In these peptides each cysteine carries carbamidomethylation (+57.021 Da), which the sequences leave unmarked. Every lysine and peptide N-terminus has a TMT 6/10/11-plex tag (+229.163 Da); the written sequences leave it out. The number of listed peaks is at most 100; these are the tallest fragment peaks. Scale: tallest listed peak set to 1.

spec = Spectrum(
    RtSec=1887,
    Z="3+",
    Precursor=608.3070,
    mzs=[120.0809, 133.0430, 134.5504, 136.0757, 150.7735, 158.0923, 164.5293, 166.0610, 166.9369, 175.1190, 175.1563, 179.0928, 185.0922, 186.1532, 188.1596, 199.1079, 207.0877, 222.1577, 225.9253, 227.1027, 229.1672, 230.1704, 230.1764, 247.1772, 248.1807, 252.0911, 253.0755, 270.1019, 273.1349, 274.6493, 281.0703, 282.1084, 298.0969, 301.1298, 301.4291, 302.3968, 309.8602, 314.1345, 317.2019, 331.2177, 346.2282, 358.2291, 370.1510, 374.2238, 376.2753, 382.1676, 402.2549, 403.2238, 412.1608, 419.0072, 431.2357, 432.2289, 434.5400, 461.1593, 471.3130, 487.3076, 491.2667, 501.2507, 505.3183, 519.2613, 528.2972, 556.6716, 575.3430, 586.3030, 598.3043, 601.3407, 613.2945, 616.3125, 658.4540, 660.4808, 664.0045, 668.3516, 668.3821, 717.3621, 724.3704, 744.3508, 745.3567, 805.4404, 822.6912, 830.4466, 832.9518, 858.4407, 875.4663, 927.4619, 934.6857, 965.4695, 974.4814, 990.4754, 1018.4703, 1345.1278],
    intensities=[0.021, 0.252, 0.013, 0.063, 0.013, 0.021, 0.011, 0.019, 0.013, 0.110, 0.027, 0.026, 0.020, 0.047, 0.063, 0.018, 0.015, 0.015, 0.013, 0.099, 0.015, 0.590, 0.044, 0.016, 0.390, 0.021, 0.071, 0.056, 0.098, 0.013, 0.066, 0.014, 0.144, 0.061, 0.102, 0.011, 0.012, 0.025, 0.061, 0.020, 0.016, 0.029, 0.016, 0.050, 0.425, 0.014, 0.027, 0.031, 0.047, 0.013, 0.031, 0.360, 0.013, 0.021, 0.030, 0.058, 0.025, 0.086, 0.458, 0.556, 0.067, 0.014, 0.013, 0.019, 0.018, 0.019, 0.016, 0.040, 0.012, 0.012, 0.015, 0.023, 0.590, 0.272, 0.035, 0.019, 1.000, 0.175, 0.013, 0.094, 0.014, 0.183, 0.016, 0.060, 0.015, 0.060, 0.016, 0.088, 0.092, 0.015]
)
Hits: {"SDSPEICHYEK": "very high, 99%"}
Elemental formula: C73[13C]8H125N17[15N]2O26S
Precursor error: +1.0 ppm
Intensity explained: 76%
Protein: Repulsive guidance molecule A (Rgma, Q6PCX7)
Order taken from the database: none
Assignments:
mz,ion
133.0430,imm C(cam)
136.0757,imm Y
185.0922,int. SP
199.1079,int. PE-CO
227.1027,int. PE
230.1704,tag ion
270.1019,int. CH-CO
273.1349,int. HY-CO
298.0969,int. CH
301.1298,int. HY
314.1345,int. SPE
317.2019,b1
376.2753,y1
403.2238,y4^2
432.2289,b2
461.1593,int. CHY
487.3076,y2-H2O
491.2667,a3
501.2507,b3-H2O
505.3183,y2
519.2613,b3
598.3043,b4-H2O
616.3125,b4
668.3821,y3
717.3621,a5
745.3567,b5
805.4404,y4
830.4466,a6
858.4407,b6
965.4695,y5
990.4754,a7
1018.4703,b7

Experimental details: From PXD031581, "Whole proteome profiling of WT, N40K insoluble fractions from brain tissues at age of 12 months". Source species: Mus musculus. Recorded for this sample: run type: fraction series; material: hippocampus; time: 12 months of age; extract: RIPA-insoluble fraction (8 M urea, 2% SDS); tmt mix: wild type and N40K transgenic; fraction: 25. Cleaved with trypsin. Acquired on Q Exactive HF with HCD.